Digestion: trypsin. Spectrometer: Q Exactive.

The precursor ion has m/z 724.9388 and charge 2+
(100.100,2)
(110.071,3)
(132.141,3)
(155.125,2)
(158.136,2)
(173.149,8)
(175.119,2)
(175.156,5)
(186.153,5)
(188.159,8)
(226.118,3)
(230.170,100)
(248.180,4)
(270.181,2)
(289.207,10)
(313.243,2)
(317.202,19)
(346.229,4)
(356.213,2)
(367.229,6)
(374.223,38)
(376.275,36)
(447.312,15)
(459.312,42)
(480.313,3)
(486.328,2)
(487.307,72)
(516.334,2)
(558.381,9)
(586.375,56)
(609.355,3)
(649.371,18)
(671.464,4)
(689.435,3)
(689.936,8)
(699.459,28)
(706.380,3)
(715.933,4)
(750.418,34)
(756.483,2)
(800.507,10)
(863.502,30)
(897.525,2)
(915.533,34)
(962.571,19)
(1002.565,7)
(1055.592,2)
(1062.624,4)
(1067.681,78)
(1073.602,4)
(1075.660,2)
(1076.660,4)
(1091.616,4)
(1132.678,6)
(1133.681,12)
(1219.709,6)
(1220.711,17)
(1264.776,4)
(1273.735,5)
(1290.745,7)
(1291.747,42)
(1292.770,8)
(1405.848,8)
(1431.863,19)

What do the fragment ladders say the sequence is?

Neutral mass 1447.863 Da (precursor m/z 724.9388, 2+).

y ions: C-terminus first, starting mass water plus a proton (19.018):
y1 376.275: +357.257 = K(+229.16)
y2 447.312: +71.037 = A
y4 649.371: +202.059 = a gap that may be A + M, or D + S (this step gives no order)
y5 750.418: +101.047 = T
y6 863.502: +113.084 = L/I
y7 962.571: +99.069 = V
y8 1075.660: +113.089 = L/I
y9 1132.678: +57.018 = G
MH+ - last y ion: 316.19 = S with the terminal +229.16

b ladder as read from the N-terminus, with a proton (1.007) as the base:
b1 317.202: +316.195 = S with the terminal +229.16
b2 374.223: +57.021 = G
b3 487.307: +113.084 = L/I
b4 586.375: +99.068 = V
b5 699.459: +113.084 = L/I
b6 800.507: +101.048 = T
b7 915.533: +115.026 = D
b8 1002.565: +87.032 = S
b9 1073.602: +71.037 = A
The whole peptide (MH+ - H2O) lies 357.26 above the last b ion, matching K(+229.16)

For the matched peptide, (+229.16)-SGIVLTDSAK(+229.16), the calculated mass is 1447.865 Da. The mass differences alone cannot distinguish L from I.

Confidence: 99%
Peak assignments:
- 230.170: cleaved tag
- 487.307: b3
- 586.375: b4
- 459.312: a3
- 374.223: b2
- 376.275: y1
- 750.418: y5
- 915.533: b7
- 863.502: y6
- 699.459: b5
- 962.571: y7
- 317.202: b1
- 649.371: y4
- 447.312: y2
- 800.507: b6
- 289.207: a1
- 558.381: a4
- 1002.565: b8
- 1132.678: y9
- 671.464: a5
- 715.933: precursor-H2O 2+
- 1073.602: b9
- 346.229: a2
- 897.525: b7-H2O
- 1055.592: b9-H2O
- 1075.660: y8
- 516.334: y3-H2O
- 356.213: b2-H2O
- 270.181: int GIV